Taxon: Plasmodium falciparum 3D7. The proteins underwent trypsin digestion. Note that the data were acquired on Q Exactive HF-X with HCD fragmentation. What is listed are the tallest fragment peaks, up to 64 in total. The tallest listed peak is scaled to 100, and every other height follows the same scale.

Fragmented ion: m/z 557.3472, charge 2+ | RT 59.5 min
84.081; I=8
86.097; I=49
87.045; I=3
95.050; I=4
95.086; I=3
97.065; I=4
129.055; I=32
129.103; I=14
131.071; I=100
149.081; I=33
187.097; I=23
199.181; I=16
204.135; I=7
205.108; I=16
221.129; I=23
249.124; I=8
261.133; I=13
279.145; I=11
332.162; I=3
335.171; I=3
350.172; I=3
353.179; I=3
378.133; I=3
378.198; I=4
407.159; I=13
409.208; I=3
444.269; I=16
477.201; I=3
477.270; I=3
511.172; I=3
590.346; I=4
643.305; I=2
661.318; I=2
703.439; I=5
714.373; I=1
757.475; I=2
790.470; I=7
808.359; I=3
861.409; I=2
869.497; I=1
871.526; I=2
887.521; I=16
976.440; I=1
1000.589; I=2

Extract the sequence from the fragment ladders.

Precursor at m/z 557.3472 and 2+, hence neutral mass 1112.680 Da.

y fragments, read from the C-terminus, starting with one water and one proton (19.018):
y? 378.198: +359.180 = a gap, left open
y? 477.270: +99.072 = V
y? 590.346: +113.076 = L/I
y? 703.439: +113.093 = L/I
y? 790.470: +87.031 = S
y? 887.521: +97.051 = P
y? 1000.589: +113.068 = L/I
Remaining mass between the last y ion and MH+: 113.10 = L/I

Partial sequence: LLPSLLV[gap 359.180]. Any L could be I.

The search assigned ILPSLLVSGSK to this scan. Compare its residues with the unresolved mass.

The gap of 359.180 is SGSK, calculated 359.180.
Total: 1112.681 Da calculated, 1112.680 Da from the precursor.

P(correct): 99%
Peaks accounted for: y4 378.198 | y5 477.270 | y6 590.346 | y7 703.439 | y8 790.470 | y9 887.521 | y9++ 444.269 | y10 1000.589 | y1-H2O 129.103 | y9-H2O 869.497 | a2 199.181 | imm(K-NH3) 84.081 | imm(L/I) 86.097